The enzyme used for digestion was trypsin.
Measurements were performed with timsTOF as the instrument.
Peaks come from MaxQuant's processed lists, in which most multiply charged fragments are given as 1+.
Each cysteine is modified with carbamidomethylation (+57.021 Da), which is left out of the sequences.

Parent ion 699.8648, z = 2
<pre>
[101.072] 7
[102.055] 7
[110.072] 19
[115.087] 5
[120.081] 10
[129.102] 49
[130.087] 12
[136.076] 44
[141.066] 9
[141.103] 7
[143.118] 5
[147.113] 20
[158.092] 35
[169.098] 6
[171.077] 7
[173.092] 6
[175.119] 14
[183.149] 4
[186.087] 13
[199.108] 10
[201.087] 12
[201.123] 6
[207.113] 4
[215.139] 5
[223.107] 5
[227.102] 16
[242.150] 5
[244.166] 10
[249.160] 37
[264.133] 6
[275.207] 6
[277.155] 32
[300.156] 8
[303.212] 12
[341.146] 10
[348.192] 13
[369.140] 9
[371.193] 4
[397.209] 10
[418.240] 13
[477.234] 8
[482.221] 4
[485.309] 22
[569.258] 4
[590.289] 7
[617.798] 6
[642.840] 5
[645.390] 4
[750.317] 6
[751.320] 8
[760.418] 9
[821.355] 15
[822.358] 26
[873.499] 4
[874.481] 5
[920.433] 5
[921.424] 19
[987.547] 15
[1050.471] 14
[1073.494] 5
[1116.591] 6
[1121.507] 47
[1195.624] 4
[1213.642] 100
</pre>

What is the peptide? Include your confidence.
1. NAPENLDEQIKK: very high

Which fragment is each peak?
imm(Q) = 101.072 | imm(E) = 102.055 | y1-H2O = 129.102 | y1-NH3 = 130.087 | y1 = 147.113 | a2 = 158.092 | b2 = 186.087 | y2 = 275.207 | internal-PEN = 341.146 | internal-EQI = 371.193 | internal-PENLD = 569.258 | y11^2+ = 642.840 | y5 = 645.390 | y6 = 760.418 | y7 = 873.499 | y8 = 987.547 | y9 = 1116.591 | y10-H2O = 1195.624 | y10 = 1213.642

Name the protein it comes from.
Complex I assembly factor ACAD9, mitochondrial (Acad9, Q8JZN5), residues 593 to 604.

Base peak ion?
The signal at m/z 1213.642 corresponds to y10, namely the last 10 residues (PENLDEQIKK), charge 1+.

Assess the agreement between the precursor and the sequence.
Calculated m/z 699.8648 implies an error of 0.0 ppm.